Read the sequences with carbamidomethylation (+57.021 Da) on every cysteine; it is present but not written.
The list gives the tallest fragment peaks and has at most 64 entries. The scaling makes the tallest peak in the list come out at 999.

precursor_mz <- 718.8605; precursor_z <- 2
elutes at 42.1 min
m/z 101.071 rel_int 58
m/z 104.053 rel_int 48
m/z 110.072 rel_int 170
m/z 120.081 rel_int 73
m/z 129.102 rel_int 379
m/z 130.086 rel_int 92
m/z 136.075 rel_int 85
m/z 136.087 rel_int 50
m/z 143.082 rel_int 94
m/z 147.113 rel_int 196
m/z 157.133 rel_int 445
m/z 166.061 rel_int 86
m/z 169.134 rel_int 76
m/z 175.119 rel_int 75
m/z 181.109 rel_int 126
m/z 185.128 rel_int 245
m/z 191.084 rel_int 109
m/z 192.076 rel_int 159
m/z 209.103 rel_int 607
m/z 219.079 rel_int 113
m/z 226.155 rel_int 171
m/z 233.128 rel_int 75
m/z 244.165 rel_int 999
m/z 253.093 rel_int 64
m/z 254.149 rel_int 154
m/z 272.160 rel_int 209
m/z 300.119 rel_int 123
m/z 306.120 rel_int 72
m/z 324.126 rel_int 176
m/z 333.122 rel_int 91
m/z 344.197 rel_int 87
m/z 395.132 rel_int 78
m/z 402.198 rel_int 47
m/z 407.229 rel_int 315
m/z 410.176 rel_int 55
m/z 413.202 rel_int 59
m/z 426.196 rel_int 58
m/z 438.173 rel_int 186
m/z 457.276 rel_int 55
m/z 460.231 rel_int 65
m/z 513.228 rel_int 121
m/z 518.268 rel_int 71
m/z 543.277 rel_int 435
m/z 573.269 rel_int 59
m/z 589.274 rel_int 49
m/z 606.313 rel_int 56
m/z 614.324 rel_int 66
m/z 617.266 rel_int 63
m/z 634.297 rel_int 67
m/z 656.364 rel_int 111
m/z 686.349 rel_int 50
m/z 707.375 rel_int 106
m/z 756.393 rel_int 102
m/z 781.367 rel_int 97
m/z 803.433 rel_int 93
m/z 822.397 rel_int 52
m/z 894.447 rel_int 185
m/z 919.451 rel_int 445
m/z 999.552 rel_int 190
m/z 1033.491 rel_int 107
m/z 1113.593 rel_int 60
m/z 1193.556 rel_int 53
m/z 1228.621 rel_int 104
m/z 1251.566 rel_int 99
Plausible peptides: {"AHDNPVFLPSDPK": "99%"}
PTMs: none | Molecular formula: C65H97N17O20 | Monoisotopic mass: 1435.7096 Da | Mass error: -2.2 ppm | Explained intensity: 56% | Bond coverage: 8 of 12 | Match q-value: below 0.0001 | Observed mass: 1435.706 Da
Annotation:
| m/z | ion |
|---|---|
| 147.11 | y1 |
| 244.17 | y2 |
| 543.28 | y5 |
| 656.36 | y6 |
| 803.43 | y7 |
| 999.55 | y9 |
| 1113.59 | y10 |
| 1228.62 | y11 |
| 209.10 | b2 |
| 324.13 | b3 |
| 438.17 | b4 |
| 634.30 | b6 |
| 781.37 | b7 |
| 894.45 | b8 |
| 1193.56 | b11 |
| 129.10 | y1-H2O |
| 130.09 | y1-NH3 |
| 226.16 | y2-H2O |
| 306.12 | b3-H2O |
| 617.27 | b6-NH3 |
| 181.11 | a2 |
| 410.18 | a4 |
| 253.09 | int. HD |
| 300.12 | int. PSD |
| 344.20 | int. PVF |
| 413.20 | int. LPSD |
| 426.20 | int. DNPV |
| 110.07 | immonium H |
| 120.08 | immonium F |

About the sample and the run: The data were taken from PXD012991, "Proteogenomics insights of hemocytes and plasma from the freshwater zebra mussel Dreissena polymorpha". The sample is from Dreissena polymorpha. The digest was prepared with trypsin. What were the spectra measured on? Q Exactive.